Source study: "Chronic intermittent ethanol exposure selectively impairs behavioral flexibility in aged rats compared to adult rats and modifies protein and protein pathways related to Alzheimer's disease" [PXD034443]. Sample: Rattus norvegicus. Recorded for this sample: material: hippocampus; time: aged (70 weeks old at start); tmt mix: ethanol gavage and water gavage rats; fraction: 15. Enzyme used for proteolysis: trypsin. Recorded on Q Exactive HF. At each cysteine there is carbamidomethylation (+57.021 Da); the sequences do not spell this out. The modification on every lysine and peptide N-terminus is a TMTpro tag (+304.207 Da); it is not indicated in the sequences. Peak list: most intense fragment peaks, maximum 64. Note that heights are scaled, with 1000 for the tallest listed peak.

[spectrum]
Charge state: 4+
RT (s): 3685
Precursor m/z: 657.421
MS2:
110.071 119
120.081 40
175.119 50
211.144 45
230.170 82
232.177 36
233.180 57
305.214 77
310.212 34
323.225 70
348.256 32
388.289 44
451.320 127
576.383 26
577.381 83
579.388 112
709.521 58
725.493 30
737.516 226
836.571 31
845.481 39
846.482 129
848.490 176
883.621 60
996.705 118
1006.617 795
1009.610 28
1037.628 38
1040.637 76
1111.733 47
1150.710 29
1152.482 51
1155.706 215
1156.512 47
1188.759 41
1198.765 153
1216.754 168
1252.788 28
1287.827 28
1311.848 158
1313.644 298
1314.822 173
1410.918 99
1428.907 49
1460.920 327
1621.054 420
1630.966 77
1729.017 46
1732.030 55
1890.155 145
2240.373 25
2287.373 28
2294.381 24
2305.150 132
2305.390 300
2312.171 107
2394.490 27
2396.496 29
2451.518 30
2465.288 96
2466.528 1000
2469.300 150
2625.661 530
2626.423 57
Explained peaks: 305.21: cleaved tag | 310.21: internal PLV | 451.32: y1 | 709.52: a1 | 737.52: b1 | 883.62: y2 | 996.71: y3 | 1006.62: b4 | 1111.73: y4 | 1188.76: a6 | 1198.77: y5 | 1216.75: b6 | 1311.85: y6 | 1410.92: y7 | 1428.91: b8 | 1621.05: y9 | 1630.97: b10 | 1890.16: y12
Top candidate: KPGDPLVISDIKK, probability 0.99
Mods: only the fixed ones | Calculated mass: 2625.6575 Da | Matched intensity: 36% | Backbone bonds with an ion: 9 of 12 | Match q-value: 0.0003 | Observed mass: 2625.655 Da | Order not shown by the fragments: P2-D4, P5-L6